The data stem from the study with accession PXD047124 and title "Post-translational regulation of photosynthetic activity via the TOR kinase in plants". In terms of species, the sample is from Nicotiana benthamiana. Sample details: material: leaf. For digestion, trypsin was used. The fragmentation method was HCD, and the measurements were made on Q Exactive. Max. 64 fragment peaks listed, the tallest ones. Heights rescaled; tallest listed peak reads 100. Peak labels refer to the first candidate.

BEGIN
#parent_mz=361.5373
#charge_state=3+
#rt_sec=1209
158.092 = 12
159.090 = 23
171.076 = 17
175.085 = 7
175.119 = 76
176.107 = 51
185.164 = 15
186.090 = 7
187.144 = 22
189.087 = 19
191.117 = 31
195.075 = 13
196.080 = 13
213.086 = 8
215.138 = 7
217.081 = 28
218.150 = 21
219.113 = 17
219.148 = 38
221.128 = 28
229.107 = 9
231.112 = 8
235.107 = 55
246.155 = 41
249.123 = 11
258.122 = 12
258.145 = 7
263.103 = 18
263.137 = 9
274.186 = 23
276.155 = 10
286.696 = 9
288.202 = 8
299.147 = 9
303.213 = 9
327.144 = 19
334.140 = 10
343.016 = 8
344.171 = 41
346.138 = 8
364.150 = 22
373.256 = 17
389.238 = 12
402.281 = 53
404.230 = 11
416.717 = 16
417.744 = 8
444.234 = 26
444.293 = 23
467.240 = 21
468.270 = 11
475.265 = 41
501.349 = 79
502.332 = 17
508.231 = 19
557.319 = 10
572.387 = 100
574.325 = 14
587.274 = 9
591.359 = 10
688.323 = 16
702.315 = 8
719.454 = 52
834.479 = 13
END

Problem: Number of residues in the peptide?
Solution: The peptide has 9 residues.

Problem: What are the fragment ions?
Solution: 221.128 a2, 231.112 b2-H2O, 249.123 b2, 286.696 y5++, 303.213 y2, 334.140 internal-DFA, 346.138 b3-H2O, 364.150 b3, 402.281 y3, 417.744 y7++, 468.270 y8++, 501.349 y4, 572.387 y5, 719.454 y6, 834.479 y7

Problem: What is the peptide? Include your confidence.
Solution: FTDFAVVRK - secure, 99%

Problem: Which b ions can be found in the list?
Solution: b2 and b3.

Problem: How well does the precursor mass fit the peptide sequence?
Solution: Referenced to the computed m/z of 361.5380, the error is -1.8 ppm.

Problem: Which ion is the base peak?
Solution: The peak at m/z 572.387 is y5: the last 5 residues (AVVRK), charge 1+.